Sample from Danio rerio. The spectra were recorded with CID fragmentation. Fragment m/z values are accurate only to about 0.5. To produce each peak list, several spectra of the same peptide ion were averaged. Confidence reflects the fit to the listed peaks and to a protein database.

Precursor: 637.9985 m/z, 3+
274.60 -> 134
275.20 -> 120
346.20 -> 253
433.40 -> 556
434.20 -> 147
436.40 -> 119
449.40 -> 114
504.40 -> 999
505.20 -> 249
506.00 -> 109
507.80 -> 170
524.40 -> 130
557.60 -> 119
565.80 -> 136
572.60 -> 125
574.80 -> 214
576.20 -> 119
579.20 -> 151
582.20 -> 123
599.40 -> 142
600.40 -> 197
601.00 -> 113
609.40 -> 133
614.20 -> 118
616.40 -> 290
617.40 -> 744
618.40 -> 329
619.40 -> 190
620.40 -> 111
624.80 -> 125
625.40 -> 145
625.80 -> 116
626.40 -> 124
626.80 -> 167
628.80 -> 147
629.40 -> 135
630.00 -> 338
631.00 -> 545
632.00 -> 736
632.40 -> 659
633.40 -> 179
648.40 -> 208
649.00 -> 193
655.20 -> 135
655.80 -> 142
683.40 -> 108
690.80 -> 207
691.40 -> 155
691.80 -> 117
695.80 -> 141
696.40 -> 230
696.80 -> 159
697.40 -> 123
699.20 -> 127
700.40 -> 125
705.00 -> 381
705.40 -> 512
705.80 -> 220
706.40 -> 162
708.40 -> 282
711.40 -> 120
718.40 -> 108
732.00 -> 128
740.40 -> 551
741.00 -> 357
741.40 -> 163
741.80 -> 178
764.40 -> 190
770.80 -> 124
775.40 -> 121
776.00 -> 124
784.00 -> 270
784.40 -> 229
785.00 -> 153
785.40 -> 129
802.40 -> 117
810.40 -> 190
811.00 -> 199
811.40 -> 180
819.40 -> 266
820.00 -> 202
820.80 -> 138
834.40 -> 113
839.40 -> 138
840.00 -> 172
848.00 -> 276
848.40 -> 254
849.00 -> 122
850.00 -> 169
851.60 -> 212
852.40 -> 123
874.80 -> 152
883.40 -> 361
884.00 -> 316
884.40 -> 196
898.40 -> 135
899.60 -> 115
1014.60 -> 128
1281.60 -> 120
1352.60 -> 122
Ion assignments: y3 = 275.20; y4 = 346.20; y5 = 433.40; y6 = 504.40; y7 = 617.40; y8 = 764.40; y9 = 851.60; y10 = 1014.60; y10²⁺ = 507.80; y11²⁺ = 557.60; b8 = 898.40; b10²⁺ = 574.80; b11²⁺ = 648.40; b12²⁺ = 705.00; b13²⁺ = 740.40; b15²⁺ = 819.40; b17²⁺ = 883.40; y7-H2O = 599.40; y7-NH3 = 600.40; b16²⁺ or y16-H2O²⁺ = 848.00; parent-H2O³⁺ = 632.00; y5 13C = 434.20; y6 13C = 505.20; y7 13C = 618.40; y9 13C = 852.40
Matches:
1. AKEVNQEVYSFLASAGAK - 0.99
Elemental formula: C85H134N22O28
Share of listed intensity explained: 37%
Bond coverage: 10 of 17
Residues the ladder does not order: A1-E7, G16-A17